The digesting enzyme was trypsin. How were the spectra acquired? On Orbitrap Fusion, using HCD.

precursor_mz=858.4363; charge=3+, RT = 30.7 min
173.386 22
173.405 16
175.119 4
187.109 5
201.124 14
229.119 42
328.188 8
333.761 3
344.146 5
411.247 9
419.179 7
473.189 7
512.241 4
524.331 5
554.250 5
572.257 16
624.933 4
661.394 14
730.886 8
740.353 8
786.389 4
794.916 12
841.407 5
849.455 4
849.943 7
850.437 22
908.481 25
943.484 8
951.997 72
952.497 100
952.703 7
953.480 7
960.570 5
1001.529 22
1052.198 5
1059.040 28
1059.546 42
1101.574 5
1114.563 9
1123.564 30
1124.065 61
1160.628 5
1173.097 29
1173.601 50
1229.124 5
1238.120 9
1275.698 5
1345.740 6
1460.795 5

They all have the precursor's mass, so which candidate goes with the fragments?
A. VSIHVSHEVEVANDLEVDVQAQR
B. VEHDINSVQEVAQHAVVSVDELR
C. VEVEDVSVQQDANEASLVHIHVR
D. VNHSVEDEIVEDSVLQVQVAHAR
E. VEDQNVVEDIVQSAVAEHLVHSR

C

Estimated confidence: confident
Fragment ions:
mz,ion
175.119,y_1
187.109,int(VS)
201.124,a_2
229.119,b_2
328.188,b_3
344.146,int(VED)
411.247,y_3
473.189,int(EVED)
524.331,y_4
554.250,b_5-18
572.257,b_5
661.394,y_5
730.886,y_13(2+)
740.353,b_7-18
794.916,y_14(2+)
849.943,y_15-18(2+)
850.437,y_15-17(2+)
908.481,y_16(2+)
943.484,y_17-17(2+)
951.997,y_17(2+)
952.497,y_17(2+)+i
960.570,y_8
1001.529,y_18(2+)
1059.040,y_19(2+)
1059.546,y_19(2+)+i
1114.563,y_20-18(2+)
1123.564,y_20(2+)
1124.065,y_20(2+)+i
1173.097,y_21(2+)
1173.601,y_21(2+)+i
1345.740,y_12